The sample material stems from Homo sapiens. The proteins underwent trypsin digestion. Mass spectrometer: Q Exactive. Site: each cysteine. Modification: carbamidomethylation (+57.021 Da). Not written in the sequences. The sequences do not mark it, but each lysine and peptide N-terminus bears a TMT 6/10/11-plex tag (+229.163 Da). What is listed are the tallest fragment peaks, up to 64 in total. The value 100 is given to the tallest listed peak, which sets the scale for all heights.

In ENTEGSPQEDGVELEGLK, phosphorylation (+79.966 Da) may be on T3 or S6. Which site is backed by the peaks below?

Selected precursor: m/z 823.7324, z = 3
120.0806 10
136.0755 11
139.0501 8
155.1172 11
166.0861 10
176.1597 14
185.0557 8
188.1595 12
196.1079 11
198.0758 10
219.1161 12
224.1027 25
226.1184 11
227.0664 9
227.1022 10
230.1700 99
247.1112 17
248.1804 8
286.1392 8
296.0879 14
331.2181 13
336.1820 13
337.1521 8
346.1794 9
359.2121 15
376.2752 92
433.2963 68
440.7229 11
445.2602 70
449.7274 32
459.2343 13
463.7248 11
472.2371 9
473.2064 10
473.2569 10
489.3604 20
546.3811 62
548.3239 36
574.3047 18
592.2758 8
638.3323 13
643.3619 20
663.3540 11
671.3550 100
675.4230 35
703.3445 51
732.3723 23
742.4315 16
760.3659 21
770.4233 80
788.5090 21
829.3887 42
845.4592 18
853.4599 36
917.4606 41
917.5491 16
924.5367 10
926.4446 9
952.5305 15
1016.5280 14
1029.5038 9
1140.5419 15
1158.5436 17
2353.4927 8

Agreement with b3 at 574.3047, b4 at 703.3445 and b5 at 760.3659 is found for S6 but not for T3. The modification is placed on S6, which gives ENTEGS[Phospho]PQEDGVELEGLK.

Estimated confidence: 0.99
Annotated peaks:
376.2752 y1
489.3604 y2
546.3811 y3
675.4230 y4
788.5090 y5
917.5491 y6
359.2121 b1
473.2569 b2
574.3047 b3
703.3445 b4
760.3659 b5
829.3887 b6-H3PO4
926.4446 b7-H3PO4
331.2181 a1
445.2602 a2
732.3723 a5
286.1392 internal GVE
230.1700 whole tag